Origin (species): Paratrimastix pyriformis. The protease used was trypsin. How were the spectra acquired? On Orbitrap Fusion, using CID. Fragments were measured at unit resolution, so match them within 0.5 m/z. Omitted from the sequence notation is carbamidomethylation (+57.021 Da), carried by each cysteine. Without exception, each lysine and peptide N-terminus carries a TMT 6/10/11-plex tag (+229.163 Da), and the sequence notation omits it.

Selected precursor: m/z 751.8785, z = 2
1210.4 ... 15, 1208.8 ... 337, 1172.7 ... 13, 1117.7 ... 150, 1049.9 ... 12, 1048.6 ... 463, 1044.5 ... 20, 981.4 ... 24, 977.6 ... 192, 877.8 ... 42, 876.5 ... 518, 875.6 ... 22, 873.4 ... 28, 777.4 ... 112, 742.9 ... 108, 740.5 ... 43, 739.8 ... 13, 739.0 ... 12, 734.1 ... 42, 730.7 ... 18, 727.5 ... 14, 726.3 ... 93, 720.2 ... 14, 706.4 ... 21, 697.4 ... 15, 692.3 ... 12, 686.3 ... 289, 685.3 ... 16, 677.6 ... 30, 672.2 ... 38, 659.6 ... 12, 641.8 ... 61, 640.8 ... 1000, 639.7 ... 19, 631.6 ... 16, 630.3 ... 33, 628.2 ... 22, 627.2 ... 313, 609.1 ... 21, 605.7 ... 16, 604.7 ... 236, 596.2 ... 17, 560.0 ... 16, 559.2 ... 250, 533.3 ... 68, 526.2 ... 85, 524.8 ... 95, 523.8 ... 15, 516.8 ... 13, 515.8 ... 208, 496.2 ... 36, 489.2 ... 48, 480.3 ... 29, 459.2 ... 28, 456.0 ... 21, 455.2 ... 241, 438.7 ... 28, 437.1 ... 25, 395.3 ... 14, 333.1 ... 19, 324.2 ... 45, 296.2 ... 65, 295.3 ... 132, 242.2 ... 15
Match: TQGNFVTACYL
Certainty: confident, 99%
Not ruled out: n/a
Elemental formula: C64[13C]4H104N15[15N]O20S; Calculated mass: 1501.7438 Da; Mass error: -0.9 ppm; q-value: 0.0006; Observed mass: 1501.742 Da; Residues the ladder does not order: T1-Q2, G3-N4, Y10-L11
Explained peaks:
1210.4 ... 15 (none), 1208.8 ... 337 (b9), 1172.7 ... 13 (none), 1117.7 ... 150 (none), 1049.9 ... 12 (none), 1048.6 ... 463 (b8), 1044.5 ... 20 (none), 981.4 ... 24 (none), 977.6 ... 192 (b7), 877.8 ... 42 (none), 876.5 ... 518 (b6), 875.6 ... 22 (none), 873.4 ... 28 (y7), 777.4 ... 112 (b5), 742.9 ... 108 (prec-18^2), 740.5 ... 43 (none), 739.8 ... 13 (none), 739.0 ... 12 (none), 734.1 ... 42 (none), 730.7 ... 18 (none), 727.5 ... 14 (y6 M+1), 726.3 ... 93 (y6), 720.2 ... 14 (none), 706.4 ... 21 (none), 697.4 ... 15 (none), 692.3 ... 12 (none), 686.3 ... 289 (none), 685.3 ... 16 (none), 677.6 ... 30 (none), 672.2 ... 38 (none), 659.6 ... 12 (none), 641.8 ... 61 (none), 640.8 ... 1000 (none), 639.7 ... 19 (none), 631.6 ... 16 (none), 630.3 ... 33 (b4), 628.2 ... 22 (y5 M+1), 627.2 ... 313 (y5), 609.1 ... 21 (none), 605.7 ... 16 (none), 604.7 ... 236 (none), 596.2 ... 17 (none), 560.0 ... 16 (none), 559.2 ... 250 (none), 533.3 ... 68 (none), 526.2 ... 85 (y4), 524.8 ... 95 (none), 523.8 ... 15 (none), 516.8 ... 13 (none), 515.8 ... 208 (none), 496.2 ... 36 (none), 489.2 ... 48 (none), 480.3 ... 29 (none), 459.2 ... 28 (b2), 456.0 ... 21 (y3 M+1), 455.2 ... 241 (y3), 438.7 ... 28 (none), 437.1 ... 25 (y3-18), 395.3 ... 14 (none), 333.1 ... 19 (none), 324.2 ... 45 (none), 296.2 ... 65 (none), 295.3 ... 132 (y2), 242.2 ... 15 (none)